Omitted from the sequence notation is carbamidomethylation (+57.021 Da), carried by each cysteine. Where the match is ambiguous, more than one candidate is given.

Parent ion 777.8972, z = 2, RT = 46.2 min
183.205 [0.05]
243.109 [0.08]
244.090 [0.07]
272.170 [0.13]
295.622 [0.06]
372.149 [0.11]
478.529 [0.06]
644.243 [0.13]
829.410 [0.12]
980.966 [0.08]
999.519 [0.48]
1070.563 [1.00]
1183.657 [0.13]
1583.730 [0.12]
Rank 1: GANEIAGLTDQNVPR (probable)
Theoretical neutral mass: 1553.7798 Da
Mass error: +0.0 ppm
Order taken from the database: G1-N3, G7-L8, T9-V13, P14-R15
Assignments: 272.17 = y2, 829.41 = y7, 999.52 = y9, 1070.56 = y10, 1183.66 = y11, 243.11 = b3, 372.15 = b4, 244.09 = int. NE

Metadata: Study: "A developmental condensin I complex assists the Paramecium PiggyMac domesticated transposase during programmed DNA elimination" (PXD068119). Organism: Paramecium tetraurelia. enzyme=trypsin. Which instrument? timsTOF Pro 2.